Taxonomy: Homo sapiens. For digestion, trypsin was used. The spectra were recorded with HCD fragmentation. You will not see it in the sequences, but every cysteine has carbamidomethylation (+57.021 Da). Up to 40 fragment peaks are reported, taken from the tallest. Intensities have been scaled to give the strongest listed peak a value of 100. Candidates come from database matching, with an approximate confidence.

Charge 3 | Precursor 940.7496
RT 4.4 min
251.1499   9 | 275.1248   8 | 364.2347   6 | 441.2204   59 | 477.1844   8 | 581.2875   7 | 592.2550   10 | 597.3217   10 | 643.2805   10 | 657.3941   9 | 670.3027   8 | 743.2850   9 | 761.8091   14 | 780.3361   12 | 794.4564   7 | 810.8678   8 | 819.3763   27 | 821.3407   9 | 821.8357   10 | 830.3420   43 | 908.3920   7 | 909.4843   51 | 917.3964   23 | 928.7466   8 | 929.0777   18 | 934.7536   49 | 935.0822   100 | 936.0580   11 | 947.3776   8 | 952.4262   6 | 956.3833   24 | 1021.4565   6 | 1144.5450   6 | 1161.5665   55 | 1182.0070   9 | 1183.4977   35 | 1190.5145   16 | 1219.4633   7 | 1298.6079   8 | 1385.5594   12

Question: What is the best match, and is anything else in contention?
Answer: RIHIHHDHDHHSDHEHHSDHER, secure, 99%

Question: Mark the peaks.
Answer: 935.0822: prec-NH3+++, 441.2204: y3, 1161.5665: b9, 909.4843: b7, 934.7536: prec-H2O+++, 830.3420: y13++, 1183.4977: y9, 819.3763: b13++, 956.3833: y15++, 917.3964: y7, 1190.5145: b19++, 761.8091: y12++, 780.3361: y6, 1385.5594: y11, 821.8357: y13-NH3++, 643.2805: y5, 592.2550: y9++, 1182.0070: b19-NH3++, 657.3941: b5, 821.3407: y13-H2O++, 251.1499: IH internal, 810.8678: b13-NH3++, 477.1844: DHHS internal, 947.3776: y15-H2O++, 275.1248: HH internal, 794.4564: b6, 581.2875: b9++, 1144.5450: b9-NH3, 952.4262: b15++, 364.2347: IHI internal

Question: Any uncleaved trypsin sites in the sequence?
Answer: 1, after R1.